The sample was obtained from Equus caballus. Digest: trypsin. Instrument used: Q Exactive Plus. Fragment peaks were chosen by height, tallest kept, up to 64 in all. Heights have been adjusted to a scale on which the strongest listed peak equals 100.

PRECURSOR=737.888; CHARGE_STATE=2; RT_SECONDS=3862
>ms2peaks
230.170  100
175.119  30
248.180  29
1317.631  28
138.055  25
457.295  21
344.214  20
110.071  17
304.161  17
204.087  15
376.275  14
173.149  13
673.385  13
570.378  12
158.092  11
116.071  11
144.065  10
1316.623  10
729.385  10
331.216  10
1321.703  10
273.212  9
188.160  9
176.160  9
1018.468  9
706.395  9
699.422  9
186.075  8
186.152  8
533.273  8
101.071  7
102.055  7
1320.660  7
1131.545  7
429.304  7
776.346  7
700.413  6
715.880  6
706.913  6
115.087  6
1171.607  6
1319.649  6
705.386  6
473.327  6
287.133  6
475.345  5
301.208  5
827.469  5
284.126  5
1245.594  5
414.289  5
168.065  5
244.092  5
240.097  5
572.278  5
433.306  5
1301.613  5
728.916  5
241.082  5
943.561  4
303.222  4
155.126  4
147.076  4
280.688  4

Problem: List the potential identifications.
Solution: (+229.16)-NLIEQTNEER
Reliability: firm, 99%

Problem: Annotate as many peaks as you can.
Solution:
y1	175.119
y2	304.161
y6	776.346
y8	1018.468
y9	1131.545
b1	344.214
b2	457.295
b3	570.378
b4	699.422
b5	827.469
b8	1171.607
y1-NH3	158.092
y2-NH3	287.133
a2	429.304
prec-NH3^2+	729.385
immonium Q	101.071
immonium E	102.055
intact tag	230.170

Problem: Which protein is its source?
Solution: Clusterin (CLU, Q29482), residues 57 to 66.